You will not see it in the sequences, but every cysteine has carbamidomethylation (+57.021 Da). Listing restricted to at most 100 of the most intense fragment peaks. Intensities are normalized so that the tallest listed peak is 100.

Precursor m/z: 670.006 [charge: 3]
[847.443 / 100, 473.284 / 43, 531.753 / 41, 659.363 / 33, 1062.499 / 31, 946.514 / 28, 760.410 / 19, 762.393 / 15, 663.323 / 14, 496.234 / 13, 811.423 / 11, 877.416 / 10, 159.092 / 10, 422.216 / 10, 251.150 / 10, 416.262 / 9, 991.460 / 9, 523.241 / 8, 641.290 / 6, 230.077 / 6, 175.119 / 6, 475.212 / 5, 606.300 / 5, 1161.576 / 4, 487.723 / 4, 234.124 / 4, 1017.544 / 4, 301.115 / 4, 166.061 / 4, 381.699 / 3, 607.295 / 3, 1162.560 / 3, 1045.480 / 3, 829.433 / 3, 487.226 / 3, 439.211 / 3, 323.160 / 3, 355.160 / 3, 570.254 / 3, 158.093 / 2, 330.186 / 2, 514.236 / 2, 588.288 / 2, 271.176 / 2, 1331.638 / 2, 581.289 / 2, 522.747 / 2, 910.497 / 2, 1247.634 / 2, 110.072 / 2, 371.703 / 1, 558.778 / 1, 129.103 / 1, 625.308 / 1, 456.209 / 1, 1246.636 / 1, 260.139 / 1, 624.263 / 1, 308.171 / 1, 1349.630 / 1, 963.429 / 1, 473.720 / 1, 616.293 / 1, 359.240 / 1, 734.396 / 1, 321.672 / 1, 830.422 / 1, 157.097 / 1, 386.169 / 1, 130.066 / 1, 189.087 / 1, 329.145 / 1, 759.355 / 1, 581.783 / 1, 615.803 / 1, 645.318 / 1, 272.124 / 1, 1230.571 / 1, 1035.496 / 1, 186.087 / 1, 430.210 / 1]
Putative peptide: IHGNPSGVDNAVSTWGGALR
Confidence: almost certain, 99%
PTMs: none; Chemical formula: C86H134N28O28; Matched intensity: 89%; Taxon: Homo sapiens; Stretches of unproven order: I1-H2, A18-L19
Labelled peaks: 175.119 -> y(1), 359.240 -> y(3), 416.262 -> y(4), 473.284 -> y(5), 659.363 -> y(6), 330.186 -> y(6)^2+, 760.410 -> y(7), 847.443 -> y(8), 946.514 -> y(9), 1017.544 -> y(10), 251.150 -> b(2), 308.171 -> b(3), 422.216 -> b(4), 260.139 -> b(5)^2+, 606.300 -> b(6), 663.323 -> b(7), 762.393 -> b(8), 381.699 -> b(8)^2+, 877.416 -> b(9), 439.211 -> b(9)^2+, 991.460 -> b(10), 496.234 -> b(10)^2+, 1062.499 -> b(11), 531.753 -> b(11)^2+, 1161.576 -> b(12), 581.289 -> b(12)^2+, 158.093 -> y(1)-NH3, 271.176 -> y(2)-NH3, 321.672 -> y(6)-NH3^2+, 371.703 -> y(7)-H2O^2+, 829.433 -> y(8)-H2O, 830.422 -> y(8)-NH3, 588.288 -> b(6)-H2O, 645.318 -> b(7)-H2O, 323.160 -> b(7)-H2O^2+, 430.210 -> b(9)-H2O^2+, 487.226 -> b(10)-H2O^2+, 487.723 -> b(10)-NH3^2+, 1045.480 -> b(11)-NH3, 522.747 -> b(11)-H2O^2+, 523.241 -> b(11)-NH3^2+, 615.803 -> b(13)-H2O^2+, 616.293 -> b(13)-NH3^2+, 1331.638 -> b(14)-H2O, 759.355 -> b(15)-H2O^2+, 734.396 -> a(8), 129.103 -> internal GV-CO, 157.097 -> internal GV, 186.087 -> internal NA, 189.087 -> internal ST, 230.077 -> internal DN, 272.124 -> internal GVD, 301.115 -> internal DNA, 329.145 -> internal VDN, 386.169 -> internal GVDN, 456.209 -> internal PSGVD, 570.254 -> internal PSGVDN, 110.072 -> immonium H, 159.092 -> immonium W

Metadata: The sample analysed here came from Homo sapiens. Peptides were fragmented with HCD.